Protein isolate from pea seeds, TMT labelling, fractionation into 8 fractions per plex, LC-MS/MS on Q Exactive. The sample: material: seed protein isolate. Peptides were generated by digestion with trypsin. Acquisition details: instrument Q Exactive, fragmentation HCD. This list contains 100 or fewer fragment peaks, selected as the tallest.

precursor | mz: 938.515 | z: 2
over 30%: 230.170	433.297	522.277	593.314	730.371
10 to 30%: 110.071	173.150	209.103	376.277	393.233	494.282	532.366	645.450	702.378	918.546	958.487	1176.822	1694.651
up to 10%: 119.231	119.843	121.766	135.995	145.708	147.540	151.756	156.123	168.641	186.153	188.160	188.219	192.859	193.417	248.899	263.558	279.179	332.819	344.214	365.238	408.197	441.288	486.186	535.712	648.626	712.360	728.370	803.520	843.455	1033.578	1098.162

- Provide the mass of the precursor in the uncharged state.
  First m/z − 1.00728, then × 2: 1875.015 Da.

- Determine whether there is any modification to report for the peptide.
  Affirmative: a TMT 6/10/11-plex tag on the N-terminus and a TMT 6/10/11-plex tag on K13.

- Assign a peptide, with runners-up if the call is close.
  [+229.1629]-YEAHLDDGTLVGK[+229.1629]
Match probability: 0.99
Alternative assignments: none

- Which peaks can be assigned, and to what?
  y1 (376.277), y2 (433.297), y3 (532.366), y4 (645.450), y6 (803.520), y7 (918.546), y8 (1033.578), b1 (393.233), b2 (522.277), b3 (593.314), b4 (730.371), b5 (843.455), b6 (958.487), b4-H2O (712.360), a1 (365.238), a2 (494.282), a4 (702.378), internal-AH (209.103), imm H (110.071), whole tag (230.170)